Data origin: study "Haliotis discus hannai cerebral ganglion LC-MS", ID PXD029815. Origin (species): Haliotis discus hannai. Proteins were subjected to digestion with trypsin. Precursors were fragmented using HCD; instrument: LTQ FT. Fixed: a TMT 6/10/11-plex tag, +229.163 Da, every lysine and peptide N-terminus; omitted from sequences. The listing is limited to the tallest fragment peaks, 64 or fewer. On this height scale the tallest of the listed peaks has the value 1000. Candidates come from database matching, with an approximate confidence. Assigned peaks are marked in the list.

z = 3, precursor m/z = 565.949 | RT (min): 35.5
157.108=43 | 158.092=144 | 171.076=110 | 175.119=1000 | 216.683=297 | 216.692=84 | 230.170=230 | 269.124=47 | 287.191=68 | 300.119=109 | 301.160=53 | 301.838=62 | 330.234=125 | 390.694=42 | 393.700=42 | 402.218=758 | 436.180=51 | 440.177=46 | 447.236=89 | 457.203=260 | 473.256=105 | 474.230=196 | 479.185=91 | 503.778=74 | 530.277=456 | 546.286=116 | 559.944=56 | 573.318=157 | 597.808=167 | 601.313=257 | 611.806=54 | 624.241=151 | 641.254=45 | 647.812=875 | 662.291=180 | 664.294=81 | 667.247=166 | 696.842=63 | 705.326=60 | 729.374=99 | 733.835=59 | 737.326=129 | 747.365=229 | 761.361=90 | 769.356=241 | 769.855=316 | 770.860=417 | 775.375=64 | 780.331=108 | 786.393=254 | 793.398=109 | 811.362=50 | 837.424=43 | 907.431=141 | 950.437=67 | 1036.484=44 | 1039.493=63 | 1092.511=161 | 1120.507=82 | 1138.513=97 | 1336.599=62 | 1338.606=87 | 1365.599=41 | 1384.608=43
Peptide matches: not identified
Measured neutral mass: 1694.825 Da